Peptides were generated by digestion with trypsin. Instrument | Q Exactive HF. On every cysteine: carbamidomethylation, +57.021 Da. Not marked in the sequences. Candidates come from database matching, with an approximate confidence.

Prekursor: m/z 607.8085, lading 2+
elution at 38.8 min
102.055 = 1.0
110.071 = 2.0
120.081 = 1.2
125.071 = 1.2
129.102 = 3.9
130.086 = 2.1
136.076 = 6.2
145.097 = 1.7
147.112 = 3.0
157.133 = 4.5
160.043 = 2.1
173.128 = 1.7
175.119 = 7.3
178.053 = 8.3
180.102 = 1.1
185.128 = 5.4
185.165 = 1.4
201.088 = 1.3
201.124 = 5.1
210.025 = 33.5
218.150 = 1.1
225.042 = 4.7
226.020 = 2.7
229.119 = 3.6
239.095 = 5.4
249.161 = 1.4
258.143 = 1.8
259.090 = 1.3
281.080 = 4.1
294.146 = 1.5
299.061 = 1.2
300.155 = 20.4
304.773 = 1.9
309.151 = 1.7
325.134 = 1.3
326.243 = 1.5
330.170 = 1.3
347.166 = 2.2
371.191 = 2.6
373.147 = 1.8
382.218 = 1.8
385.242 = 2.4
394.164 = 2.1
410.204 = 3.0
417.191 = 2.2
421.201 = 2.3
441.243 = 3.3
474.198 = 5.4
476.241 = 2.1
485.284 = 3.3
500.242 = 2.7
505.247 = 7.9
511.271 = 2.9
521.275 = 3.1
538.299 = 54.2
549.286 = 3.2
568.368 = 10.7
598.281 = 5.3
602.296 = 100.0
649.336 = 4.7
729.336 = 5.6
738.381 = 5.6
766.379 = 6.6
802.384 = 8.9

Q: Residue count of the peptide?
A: It has 11 residues.

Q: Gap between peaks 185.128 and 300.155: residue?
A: The gap equals 115.027 and corresponds to aspartate (D), which has a residue mass of 115.027.

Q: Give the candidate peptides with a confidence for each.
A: LADIAEPPNM[+15.9949]K [99%]

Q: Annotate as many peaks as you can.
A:
y5 602.296
y5-CH4SO 538.299
b3 300.155
y4 505.247
y7-CH4SO 738.381
b2 185.128
a2 157.133
y1-H2O 129.102
y4-CH4SO 441.243
y1 147.112
internal ADIA 371.191
y1-NH3 130.086
y2 294.146
E immonium 102.055